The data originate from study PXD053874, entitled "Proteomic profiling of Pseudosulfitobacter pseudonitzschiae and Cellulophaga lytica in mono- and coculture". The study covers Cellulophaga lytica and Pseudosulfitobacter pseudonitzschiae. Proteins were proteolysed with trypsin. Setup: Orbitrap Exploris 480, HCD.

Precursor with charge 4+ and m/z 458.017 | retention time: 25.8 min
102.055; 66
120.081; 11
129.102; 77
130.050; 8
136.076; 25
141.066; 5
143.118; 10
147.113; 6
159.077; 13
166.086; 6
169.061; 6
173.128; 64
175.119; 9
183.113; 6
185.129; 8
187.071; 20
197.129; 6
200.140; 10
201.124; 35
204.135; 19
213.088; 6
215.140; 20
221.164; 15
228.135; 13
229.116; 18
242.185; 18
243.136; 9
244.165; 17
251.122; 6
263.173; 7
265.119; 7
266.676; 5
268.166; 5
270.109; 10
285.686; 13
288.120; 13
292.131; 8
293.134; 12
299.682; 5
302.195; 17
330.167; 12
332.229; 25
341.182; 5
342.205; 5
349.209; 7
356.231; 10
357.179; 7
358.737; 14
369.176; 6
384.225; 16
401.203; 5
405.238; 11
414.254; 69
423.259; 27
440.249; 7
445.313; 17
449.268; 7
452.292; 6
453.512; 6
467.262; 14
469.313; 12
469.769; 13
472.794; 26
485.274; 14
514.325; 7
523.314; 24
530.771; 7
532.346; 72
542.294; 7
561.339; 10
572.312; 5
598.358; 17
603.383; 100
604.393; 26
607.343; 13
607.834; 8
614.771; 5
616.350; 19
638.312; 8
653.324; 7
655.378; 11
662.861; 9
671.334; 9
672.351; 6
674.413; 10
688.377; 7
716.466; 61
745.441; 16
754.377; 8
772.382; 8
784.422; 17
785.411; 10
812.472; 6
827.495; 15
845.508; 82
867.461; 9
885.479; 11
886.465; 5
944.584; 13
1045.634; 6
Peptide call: LKNLEGETVELASLKGK
How sure: high
Source protein: Redoxin domain protein (Celly_2267, F0RG96); Position in protein: 492-508; Observed mass: 1828.039 Da; Stretches of unproven order: L1-K2
Annotation: 147.113 y1 +K; 204.135 y2 +G; 332.229 y3 +K; 445.313 y4 +L; 532.346 y5 +S; 266.676 y5²⁺; 603.383 y6 +A; 302.195 y6²⁺; 716.466 y7 +L; 358.737 y7²⁺; 845.508 y8 +E; 423.259 y8²⁺; 944.584 y9 +V; 472.794 y9²⁺; 1045.634 y10 +T; 523.314 y10²⁺; 349.209 y10³⁺; 616.350 y12²⁺ +GE; 242.185 b2 +LK; 356.231 b3 +N; 469.313 b4 +L; 598.358 b5 +E; 299.682 b5²⁺; 655.378 b6 +G; 784.422 b7 +E; 885.479 b8 +T; 129.102 y1-H2O; 827.495 y8-H2O; 414.254 y8-H2O²⁺; 607.343 y12-H2O²⁺; 607.834 y12-NH3²⁺; 672.351 y13-NH3²⁺; 452.292 b4-NH3; 867.461 b8-H2O; 453.512 prec-H2O⁴⁺; 141.066 int. AS-H2O; 159.077 int. AS; 169.061 int. EG-H2O; 173.128 int. TV-CO; 183.113 int. TV-H2O; 185.129 int. LA; 187.071 int. EG; 200.140 int. NL-CO; 201.124 int. TV; 215.140 int. LE-CO; 228.135 int. NL; 229.116 int. VE; 243.136 int. LE; 270.109 int. GET-H2O; 288.120 int. GET; 330.167 int. ETV; 342.205 int. VEL; 357.179 int. NLE; 401.203 int. ELAS; 485.274 int. KNLE; 102.055 imm. E